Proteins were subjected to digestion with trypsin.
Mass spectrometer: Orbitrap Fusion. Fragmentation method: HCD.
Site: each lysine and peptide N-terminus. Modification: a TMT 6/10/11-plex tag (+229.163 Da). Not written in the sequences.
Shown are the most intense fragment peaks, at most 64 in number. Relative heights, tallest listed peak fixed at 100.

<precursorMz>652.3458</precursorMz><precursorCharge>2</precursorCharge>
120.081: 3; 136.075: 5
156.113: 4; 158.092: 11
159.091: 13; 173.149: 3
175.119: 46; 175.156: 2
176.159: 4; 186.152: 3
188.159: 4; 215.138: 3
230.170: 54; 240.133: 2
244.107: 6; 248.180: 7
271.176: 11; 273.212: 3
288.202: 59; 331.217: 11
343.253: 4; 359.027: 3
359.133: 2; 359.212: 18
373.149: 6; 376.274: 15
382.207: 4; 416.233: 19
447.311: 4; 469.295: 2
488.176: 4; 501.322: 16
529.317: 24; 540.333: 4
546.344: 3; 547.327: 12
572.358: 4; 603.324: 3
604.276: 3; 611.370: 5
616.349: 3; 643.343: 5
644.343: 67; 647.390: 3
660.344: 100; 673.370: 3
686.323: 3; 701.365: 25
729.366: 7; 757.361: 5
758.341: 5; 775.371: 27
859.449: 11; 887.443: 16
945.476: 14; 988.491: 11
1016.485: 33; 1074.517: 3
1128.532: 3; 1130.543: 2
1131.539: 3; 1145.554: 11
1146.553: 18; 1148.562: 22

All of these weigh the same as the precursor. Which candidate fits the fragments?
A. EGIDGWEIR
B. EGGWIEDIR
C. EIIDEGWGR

A fits best. How many b and y ions does each candidate match? 13 for A, 6 for B and 4 for C.

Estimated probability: 99%
Peak identities: 660.344 y(5), 644.343 b(4), 288.202 y(2), 230.170 tag ion, 175.119 y(1), 1016.485 b(7), 775.371 y(6), 701.365 b(5), 529.317 b(3), 416.233 b(2), 359.212 b(1), 887.443 b(6), 501.322 a(3), 945.476 y(8), 159.091 W immonium, 988.491 a(7), 158.092 y(1)-NH3, 271.176 y(2)-NH3, 331.217 a(1), 859.449 a(6), 244.107 internal GW, 373.149 internal GWE, 758.341 y(6)-NH3, 643.343 p-H2O++, 757.361 y(6)-H2O, 488.176 internal DGWE, 673.370 a(5), 603.324 y(4), 616.349 a(4), 359.133 internal DGW